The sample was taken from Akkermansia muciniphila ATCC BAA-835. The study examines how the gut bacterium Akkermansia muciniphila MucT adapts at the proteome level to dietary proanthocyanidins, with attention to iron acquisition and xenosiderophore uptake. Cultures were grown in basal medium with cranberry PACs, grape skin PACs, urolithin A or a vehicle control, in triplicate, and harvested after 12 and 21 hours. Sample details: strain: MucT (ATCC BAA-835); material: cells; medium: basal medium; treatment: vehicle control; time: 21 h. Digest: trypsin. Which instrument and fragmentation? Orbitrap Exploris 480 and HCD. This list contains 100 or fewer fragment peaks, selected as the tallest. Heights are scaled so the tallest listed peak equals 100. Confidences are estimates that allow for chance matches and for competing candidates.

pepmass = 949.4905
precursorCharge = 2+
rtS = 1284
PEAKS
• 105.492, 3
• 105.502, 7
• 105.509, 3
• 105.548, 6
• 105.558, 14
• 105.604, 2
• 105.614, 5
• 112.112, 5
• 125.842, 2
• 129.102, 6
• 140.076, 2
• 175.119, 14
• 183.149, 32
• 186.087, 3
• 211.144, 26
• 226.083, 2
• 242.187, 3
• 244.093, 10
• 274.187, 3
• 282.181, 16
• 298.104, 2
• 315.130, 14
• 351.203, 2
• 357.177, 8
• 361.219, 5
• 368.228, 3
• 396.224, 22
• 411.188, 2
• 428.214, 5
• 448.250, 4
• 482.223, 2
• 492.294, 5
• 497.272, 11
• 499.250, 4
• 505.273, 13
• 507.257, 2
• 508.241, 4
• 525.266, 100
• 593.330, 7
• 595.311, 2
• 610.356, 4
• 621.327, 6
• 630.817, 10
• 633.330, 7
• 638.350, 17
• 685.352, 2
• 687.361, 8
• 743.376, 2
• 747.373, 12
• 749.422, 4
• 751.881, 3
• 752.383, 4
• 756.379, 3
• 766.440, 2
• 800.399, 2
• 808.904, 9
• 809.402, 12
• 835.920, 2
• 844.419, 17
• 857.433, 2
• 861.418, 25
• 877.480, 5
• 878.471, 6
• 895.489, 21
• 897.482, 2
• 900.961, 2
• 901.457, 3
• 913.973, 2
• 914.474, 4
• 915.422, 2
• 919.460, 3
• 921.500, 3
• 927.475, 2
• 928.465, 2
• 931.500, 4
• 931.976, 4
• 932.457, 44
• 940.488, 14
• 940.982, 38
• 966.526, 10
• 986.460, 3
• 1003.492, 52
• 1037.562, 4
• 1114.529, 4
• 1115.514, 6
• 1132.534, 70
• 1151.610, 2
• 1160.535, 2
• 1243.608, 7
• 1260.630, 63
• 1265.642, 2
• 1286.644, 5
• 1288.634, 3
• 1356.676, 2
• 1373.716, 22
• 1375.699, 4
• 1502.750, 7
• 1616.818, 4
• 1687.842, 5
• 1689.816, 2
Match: (+26)-ALANEIKEAANNQGSSVR (prob. 80%) or another sequence or form (prob. 20%)
Fragment ions:
175.119: y1+
274.187: y2+
361.219: y3+
448.250: y4+
505.273: y5+
633.330: y6+
747.373: y7+
861.418: y8+
932.457: y9+
1003.492: y10+
1132.534: y11+
1260.630: y12+
630.817: y12++
1373.716: y13+
687.361: y13++
1502.750: y14+
751.881: y14++
808.904: y15++
1687.842: y16+
844.419: y16++
900.961: y17++
211.144: b2+
282.181: b3+
396.224: b4+
525.266: b5+
638.350: b6+
766.440: b7+
895.489: b8+
966.526: b9+
1037.562: b10+
1151.610: b11+
1265.642: b12+
915.422: y9-NH3+
986.460: y10-NH3+
1114.529: y11-H2O+
1115.514: y11-NH3+
1243.608: y12-NH3+
1356.676: y13-NH3+
507.257: b5-H2O+
508.241: b5-NH3+
621.327: b6-NH3+
749.422: b7-NH3+
877.480: b8-H2O+
1375.699: b13-H2O+
183.149: a2+
368.228: a4+
497.272: a5+
610.356: a6+
940.488: precursor-H2O++
940.982: precursor-NH3++
186.087: internal-AN
226.083: internal-NE-H2O
242.187: internal-IK
244.093: internal-NE
315.130: internal-ANE
357.177: internal-NEI
428.214: internal-LANE
752.383: y14++ isotope
809.402: y15++ isotope
901.457: y17++ isotope